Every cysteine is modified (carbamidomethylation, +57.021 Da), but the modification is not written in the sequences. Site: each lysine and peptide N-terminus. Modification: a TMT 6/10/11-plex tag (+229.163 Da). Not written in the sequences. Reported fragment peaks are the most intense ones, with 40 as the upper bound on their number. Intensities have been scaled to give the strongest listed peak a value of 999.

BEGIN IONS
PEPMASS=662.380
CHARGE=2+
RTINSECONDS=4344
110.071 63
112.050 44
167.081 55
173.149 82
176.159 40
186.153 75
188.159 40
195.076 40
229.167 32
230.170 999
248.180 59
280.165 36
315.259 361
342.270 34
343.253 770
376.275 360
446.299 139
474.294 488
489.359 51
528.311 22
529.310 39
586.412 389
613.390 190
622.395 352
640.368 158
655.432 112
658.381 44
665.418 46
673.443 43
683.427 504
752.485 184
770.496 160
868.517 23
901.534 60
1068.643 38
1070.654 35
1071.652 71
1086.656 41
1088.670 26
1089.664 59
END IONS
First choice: LMPS[Phospho]PLK
P(correct): 99%
Mods: phosphorylation on S4
Chemical formula: C52[13C]8H105N10[15N]2O16PS
Share of listed intensity explained: 66%
Bonds covered: 5 of 6
Protein: Kinesin-like protein KIF18A (KIF18A, Q8NI77)
Location: 671-677
Protein's organism: Homo sapiens
Ion assignments: y1 376.275 | y2 489.359 | y3 586.412 | b1 343.253 | b2 474.294 | y4-98 655.432 | y5-98 752.485 | b4-98 640.368 | a1 315.259 | a2 446.299 | precursor-98^2 613.390 | whole tag 230.170

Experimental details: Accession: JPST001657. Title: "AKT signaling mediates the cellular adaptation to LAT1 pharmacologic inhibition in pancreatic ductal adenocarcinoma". The origin of the sample is Homo sapiens. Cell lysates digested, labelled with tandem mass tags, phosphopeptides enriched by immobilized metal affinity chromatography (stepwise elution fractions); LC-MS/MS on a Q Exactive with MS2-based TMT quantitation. Digestion of the proteins employed trypsin. The measurements were made on Q Exactive.